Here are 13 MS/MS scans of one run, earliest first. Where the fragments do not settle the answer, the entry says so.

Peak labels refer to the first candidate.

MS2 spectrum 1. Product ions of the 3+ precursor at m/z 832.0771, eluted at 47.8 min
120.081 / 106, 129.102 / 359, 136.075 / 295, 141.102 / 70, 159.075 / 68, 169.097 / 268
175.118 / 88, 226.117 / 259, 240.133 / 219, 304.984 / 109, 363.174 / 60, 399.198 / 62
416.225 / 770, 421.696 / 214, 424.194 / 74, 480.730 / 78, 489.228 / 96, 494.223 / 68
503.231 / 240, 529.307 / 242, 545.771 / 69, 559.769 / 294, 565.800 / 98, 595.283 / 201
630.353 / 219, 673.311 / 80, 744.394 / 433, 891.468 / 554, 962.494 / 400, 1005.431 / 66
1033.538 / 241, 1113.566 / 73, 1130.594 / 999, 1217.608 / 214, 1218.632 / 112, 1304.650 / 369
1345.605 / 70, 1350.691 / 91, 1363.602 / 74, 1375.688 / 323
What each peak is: 1130.594 = y11, 416.225 = y4, 891.468 = y8, 744.394 = y7, 962.494 = y9, 1304.650 = y13, 1375.688 = y14, 136.075 = immonium Y, 559.769 = b10++, 169.097 = int. PA, 226.117 = int. PQ, 529.307 = y5, 1033.538 = y10, 503.231 = b9++, 630.353 = y6, 240.133 = int. PAA, 421.696 = b8++, 1217.608 = y12, 595.283 = b11++, 120.081 = immonium F, 565.800 = y11++, 175.118 = y1, 673.311 = b13-H2O++, 1113.566 = y11-NH3, 141.102 = int. PA-CO, 1345.605 = b13-H2O, 159.075 = b2, 494.223 = b9-H2O++, 1005.431 = b9, 399.198 = y4-NH3, 363.174 = int. PQH
Peptide: ASPQHSPHYLASSPAAFNTLPSGR selected as M+1
Match confidence: 99%
Formula: C110H165N33O34

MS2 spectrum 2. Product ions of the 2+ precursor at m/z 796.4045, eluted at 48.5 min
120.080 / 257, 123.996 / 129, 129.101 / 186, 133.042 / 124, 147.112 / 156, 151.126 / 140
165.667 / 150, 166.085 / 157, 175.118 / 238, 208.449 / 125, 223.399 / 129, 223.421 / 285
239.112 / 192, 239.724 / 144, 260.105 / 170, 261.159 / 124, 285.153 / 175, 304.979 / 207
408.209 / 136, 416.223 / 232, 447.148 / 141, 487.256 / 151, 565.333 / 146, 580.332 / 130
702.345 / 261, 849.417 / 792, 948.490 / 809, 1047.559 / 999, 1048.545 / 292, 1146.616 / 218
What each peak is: 1047.559 = y10, 948.490 = y9, 849.417 = y8, 702.345 = y7, 120.080 = immonium F, 175.118 = y1, 416.223 = y4, 1146.616 = y11, 129.101 = a2, 285.153 = b3, 260.105 = int. C[+57.0215]V, 487.256 = y5, 133.042 = immonium C(cam)
Peptide: VGQC[+57.0215]VVVFSQAPSGR selected as M+1
Match confidence: 99%
Formula: C68H111N21O21S

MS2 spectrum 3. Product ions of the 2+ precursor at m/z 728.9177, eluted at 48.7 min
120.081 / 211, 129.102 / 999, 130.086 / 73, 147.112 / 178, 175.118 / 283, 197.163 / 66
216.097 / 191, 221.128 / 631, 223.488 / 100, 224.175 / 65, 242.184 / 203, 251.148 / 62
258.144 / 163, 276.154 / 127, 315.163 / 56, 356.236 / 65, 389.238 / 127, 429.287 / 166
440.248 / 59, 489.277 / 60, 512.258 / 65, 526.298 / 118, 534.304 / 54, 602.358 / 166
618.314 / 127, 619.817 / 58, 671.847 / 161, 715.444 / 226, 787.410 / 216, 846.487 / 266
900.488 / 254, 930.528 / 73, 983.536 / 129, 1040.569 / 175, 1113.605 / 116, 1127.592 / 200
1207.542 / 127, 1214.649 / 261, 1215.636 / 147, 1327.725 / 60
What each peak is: 129.102 = y1-H2O, 1214.649 = y10, 900.488 = y7, 787.410 = y6, 120.081 = immonium F, 242.184 = b2, 147.112 = y1, 258.144 = y2-H2O, 276.154 = y2, 389.238 = y3, 526.298 = y4, 1113.605 = y9, 130.086 = y1-NH3, 930.528 = b8, 224.175 = b2-H2O, 512.258 = int. LFNH, 1327.725 = y11, 440.248 = b4-NH3, 315.163 = int. TNV, 534.304 = b9++
Peptide: KLTNVLFNHLEK selected as M+1
Match confidence: 99%
Formula: C67H110N18O18

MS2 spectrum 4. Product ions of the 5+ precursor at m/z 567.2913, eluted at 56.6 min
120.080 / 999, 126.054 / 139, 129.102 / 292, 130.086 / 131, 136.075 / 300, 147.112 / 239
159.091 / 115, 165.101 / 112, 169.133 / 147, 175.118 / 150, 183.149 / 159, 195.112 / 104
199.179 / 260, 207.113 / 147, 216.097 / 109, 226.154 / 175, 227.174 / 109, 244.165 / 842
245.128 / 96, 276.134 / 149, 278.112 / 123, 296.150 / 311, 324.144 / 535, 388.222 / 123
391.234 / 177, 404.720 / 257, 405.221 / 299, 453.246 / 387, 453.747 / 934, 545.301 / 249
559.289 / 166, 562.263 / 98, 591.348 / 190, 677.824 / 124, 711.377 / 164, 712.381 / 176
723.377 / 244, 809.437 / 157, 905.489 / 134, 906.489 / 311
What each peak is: 120.080 = immonium F, 244.165 = y2, 129.102 = y1-H2O, 147.112 = y1, 591.348 = y5, 391.234 = y3, 226.154 = y2-H2O, 559.289 = b10-H2O++, 130.086 = y1-NH3
Peptide: GSFQEVHRPPGLQMHPVQSQSLFPK selected as M+1
Match confidence: 60%

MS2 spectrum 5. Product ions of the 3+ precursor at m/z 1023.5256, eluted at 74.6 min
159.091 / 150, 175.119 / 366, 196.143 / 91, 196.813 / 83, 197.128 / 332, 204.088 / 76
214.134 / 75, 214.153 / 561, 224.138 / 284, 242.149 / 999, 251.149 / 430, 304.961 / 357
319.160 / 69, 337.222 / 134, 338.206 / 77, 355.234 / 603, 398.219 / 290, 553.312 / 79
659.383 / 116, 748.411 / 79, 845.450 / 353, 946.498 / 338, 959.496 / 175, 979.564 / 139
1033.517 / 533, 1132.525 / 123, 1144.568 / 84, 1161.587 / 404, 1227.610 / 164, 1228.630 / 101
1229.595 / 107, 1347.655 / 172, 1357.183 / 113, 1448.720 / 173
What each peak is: 242.149 = b2, 355.234 = b3, 214.153 = a2, 1161.587 = y11, 175.119 = y1, 845.450 = y8, 946.498 = y9, 224.138 = b2-H2O, 1448.720 = y13, 1347.655 = y12, 159.091 = immonium W, 337.222 = b3-H2O, 659.383 = y6, 1357.183 = y26++, 1144.568 = y11-NH3, 338.206 = b3-NH3
Peptide: QLLPLSSSVHSSVGQVTWQSTGEASNLVR selected as M+1
Match confidence: 90%
Formula: C132H215N39O45

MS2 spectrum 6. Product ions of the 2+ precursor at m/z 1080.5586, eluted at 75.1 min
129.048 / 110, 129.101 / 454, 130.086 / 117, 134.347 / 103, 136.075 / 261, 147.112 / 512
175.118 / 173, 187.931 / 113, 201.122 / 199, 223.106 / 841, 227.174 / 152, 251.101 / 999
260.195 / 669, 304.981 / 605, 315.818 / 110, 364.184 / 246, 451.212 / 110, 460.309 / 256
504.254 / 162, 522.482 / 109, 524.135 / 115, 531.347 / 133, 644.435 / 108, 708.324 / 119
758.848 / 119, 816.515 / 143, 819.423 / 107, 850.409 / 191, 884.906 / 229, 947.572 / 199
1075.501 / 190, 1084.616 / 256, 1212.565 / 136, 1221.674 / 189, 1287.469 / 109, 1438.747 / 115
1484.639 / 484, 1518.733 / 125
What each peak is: 251.101 = b2, 223.106 = a2, 260.195 = y2, 147.112 = y1, 129.101 = y1-H2O, 136.075 = immonium Y, 460.309 = y4, 1084.616 = y10, 364.184 = b3, 884.906 = b17-H2O++, 201.122 = int. LS, 850.409 = b16++, 1075.501 = b10, 1221.674 = y11, 227.174 = int. II, 816.515 = y8, 1212.565 = b11, 531.347 = y5, 130.086 = y1-NH3, 451.212 = b4, 644.435 = y6, 819.423 = y15++
Peptide: SYLSASLSEHHMATLASIIK selected as M+1
Match confidence: 99%
Formula: C95H155N25O30S

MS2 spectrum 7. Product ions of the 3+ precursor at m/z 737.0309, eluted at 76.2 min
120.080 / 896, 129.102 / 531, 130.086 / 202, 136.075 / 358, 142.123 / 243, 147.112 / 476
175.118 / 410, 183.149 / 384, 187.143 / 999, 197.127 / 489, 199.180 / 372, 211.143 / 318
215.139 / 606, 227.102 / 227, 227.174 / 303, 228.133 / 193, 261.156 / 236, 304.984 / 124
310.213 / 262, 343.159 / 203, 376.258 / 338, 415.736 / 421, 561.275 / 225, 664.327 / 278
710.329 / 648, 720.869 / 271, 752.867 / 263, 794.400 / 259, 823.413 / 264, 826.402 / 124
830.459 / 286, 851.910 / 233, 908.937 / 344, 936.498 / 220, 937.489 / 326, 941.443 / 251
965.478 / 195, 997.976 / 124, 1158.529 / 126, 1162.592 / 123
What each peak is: 187.143 = a2, 120.080 = immonium F, 215.139 = b2, 197.127 = b2-H2O, 415.736 = y7++, 175.118 = y1, 830.459 = y7, 720.869 = y13-CH4SO++, 752.867 = y13++, 310.213 = b3-H2O, 794.400 = y14-CH4SO++, 561.275 = y5, 343.159 = int. LND, 826.402 = y14++
Peptide: ITLNDFLQGM[+15.9949]NDIRPSAMR selected as M+1
Match confidence: 85%
Not ruled out: ITLN[+0.9840]DFLQGM[+15.9949]NDIRPSAMR (5%)
Either deamidation, or the instrument picked a heavier isotope.
Formula: C93H154N28O30S2

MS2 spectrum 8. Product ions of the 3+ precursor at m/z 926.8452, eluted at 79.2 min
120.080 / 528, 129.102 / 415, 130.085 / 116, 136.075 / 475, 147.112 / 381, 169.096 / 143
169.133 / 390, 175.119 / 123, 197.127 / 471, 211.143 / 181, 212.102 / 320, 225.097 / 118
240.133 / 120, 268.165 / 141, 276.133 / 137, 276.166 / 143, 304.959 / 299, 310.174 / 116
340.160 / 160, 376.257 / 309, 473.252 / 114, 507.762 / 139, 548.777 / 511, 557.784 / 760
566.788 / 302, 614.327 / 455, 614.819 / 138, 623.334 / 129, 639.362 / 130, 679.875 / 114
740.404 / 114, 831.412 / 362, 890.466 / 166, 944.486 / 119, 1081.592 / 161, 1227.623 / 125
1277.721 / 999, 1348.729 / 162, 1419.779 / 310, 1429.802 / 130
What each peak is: 1277.721 = y11, 557.784 = b11-H2O++, 197.127 = int. PV, 614.327 = b12-H2O++, 129.102 = y1-H2O, 169.133 = int. PV-CO, 147.112 = y1, 831.412 = b8, 1419.779 = y13, 566.788 = b11++, 1081.592 = y9, 169.096 = int. AP, 268.165 = int. APV, 639.362 = y11++, 1429.802 = b14, 623.334 = b12++, 240.133 = int. AAP, 944.486 = b9, 225.097 = int. SH, 130.085 = y1-NH3, 740.404 = y6, 679.875 = b13++
Peptide: DTAVHHAVLSTLIAAPVVEISHQLQK selected as M+1
Match confidence: 90%
Formula: C124H205N35O37

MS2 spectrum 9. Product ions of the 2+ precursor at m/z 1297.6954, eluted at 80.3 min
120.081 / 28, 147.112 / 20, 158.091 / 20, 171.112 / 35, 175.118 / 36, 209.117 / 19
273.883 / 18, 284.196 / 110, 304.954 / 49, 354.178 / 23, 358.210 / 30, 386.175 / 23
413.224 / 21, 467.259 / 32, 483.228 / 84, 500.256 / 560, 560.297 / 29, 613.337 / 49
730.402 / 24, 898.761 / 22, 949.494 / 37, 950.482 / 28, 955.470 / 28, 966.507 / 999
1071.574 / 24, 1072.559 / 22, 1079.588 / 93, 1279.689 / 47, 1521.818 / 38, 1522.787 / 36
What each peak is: 966.507 = y8, 500.256 = y4, 284.196 = b3, 1079.588 = y9, 483.228 = y4-NH3, 613.337 = y5, 1279.689 = y11, 1521.818 = y13, 175.118 = y1, 171.112 = b2, 467.259 = int. IPQQ, 120.081 = immonium F, 1071.574 = b10, 730.402 = b7, 386.175 = y3-NH3, 158.091 = y1-NH3
Peptide: VALVEFANNLNQSLIPQQIPNNR selected as M+2
Match confidence: 90%
Formula: C114H186N34O35

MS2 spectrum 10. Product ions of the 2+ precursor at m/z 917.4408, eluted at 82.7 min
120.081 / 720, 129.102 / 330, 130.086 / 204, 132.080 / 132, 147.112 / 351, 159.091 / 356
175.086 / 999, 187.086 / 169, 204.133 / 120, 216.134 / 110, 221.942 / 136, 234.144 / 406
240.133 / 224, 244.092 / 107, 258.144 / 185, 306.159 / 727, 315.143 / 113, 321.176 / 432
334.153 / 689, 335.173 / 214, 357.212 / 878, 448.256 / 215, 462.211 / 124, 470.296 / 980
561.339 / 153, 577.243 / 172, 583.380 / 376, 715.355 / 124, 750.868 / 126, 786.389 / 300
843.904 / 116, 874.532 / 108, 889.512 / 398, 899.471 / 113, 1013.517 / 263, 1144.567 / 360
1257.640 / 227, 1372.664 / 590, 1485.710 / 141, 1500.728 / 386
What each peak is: nothing assigned
Peptide: unknown

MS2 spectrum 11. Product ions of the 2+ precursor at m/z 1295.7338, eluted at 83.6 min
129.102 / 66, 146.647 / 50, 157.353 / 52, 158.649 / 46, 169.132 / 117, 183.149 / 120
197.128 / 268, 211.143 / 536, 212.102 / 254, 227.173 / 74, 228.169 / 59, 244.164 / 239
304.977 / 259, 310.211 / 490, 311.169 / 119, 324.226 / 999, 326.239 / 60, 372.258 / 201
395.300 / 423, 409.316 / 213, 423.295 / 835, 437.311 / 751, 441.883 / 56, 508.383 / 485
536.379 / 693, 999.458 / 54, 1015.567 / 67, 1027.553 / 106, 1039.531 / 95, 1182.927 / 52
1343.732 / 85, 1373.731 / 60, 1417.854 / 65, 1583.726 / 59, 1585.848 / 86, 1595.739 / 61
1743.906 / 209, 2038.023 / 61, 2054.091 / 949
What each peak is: 324.226 = int. PLL, 2054.091 = y19, 423.295 = b4, 437.311 = int. PLLL, 536.379 = b5, 211.143 = int. PL, 310.211 = b3, 508.383 = a5, 395.300 = a4, 197.128 = b2, 212.102 = int. PN, 244.164 = y2, 1743.906 = y16, 372.258 = y3, 183.149 = int. PL-CO, 311.169 = int. PNV, 169.132 = a2, 1027.553 = y19++, 1585.848 = y14, 1343.732 = y12, 227.173 = int. LL, 1015.567 = y9, 129.102 = y1-H2O, 228.169 = int. VK
Peptide: VPLLLPNVSALESQIEMGNIVKPK selected as M+1
Match confidence: 90%
Formula: C117H201N29O34S

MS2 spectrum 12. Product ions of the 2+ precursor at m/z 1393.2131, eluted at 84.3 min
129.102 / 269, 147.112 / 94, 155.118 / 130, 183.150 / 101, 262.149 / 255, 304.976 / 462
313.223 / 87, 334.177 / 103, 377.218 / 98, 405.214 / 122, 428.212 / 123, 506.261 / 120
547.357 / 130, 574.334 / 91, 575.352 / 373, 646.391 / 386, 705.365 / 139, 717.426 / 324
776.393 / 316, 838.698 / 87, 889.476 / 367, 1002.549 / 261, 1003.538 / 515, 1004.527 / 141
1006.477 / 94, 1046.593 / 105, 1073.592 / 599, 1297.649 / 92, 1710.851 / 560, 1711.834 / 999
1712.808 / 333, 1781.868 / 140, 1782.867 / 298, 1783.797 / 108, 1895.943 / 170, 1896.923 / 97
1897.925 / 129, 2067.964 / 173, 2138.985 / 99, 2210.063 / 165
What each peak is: 1073.592 = b11, 1710.851 = y16, 1003.538 = y10, 646.391 = b6, 575.352 = b5, 889.476 = b9, 717.426 = b7, 776.393 = y7, 1782.867 = y17 13C, 129.102 = y1-H2O, 1002.549 = b10, 1004.527 = b20++, 1781.868 = y17, 705.365 = y6, 547.357 = a5, 428.212 = int. AQEV, 405.214 = int. AYVA, 506.261 = y4, 334.177 = int. AYV, 377.218 = y3, 147.112 = y1, 1297.649 = y12, 313.223 = b3
Peptide: KLAYVAAGDLAPMNAFFGGLAAQEVMK selected as M+2
Match confidence: 85%
Not ruled out: KLAYVAAGDLAPMN[+0.9840]AFFGGLAAQEVMK selected as M+1 (10%)
Either deamidation, or the instrument picked a heavier isotope.
Formula: C127H199N31O35S2

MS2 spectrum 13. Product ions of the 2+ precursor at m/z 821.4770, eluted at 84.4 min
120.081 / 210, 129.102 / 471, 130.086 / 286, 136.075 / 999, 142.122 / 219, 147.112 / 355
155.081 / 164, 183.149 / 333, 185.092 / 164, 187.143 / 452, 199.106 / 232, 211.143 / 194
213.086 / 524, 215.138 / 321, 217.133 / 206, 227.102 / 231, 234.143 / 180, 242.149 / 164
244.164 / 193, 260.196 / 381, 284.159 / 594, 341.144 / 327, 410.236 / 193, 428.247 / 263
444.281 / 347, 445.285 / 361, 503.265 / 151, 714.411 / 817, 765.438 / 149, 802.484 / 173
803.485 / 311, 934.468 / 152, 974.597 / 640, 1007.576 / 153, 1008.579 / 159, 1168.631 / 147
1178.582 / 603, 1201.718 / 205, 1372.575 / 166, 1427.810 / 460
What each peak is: nothing assigned
Peptide: unassigned

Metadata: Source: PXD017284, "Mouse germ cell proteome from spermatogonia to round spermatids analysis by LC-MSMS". The biological material was derived from Mus musculus. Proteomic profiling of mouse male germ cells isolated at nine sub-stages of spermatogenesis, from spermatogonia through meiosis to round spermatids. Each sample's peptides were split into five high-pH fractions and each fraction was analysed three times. Experimental condition: material: male germ cells; fraction: fraction 5. Cleavage enzyme: trypsin. Instrument = Q Exactive HF; fragmentation = HCD.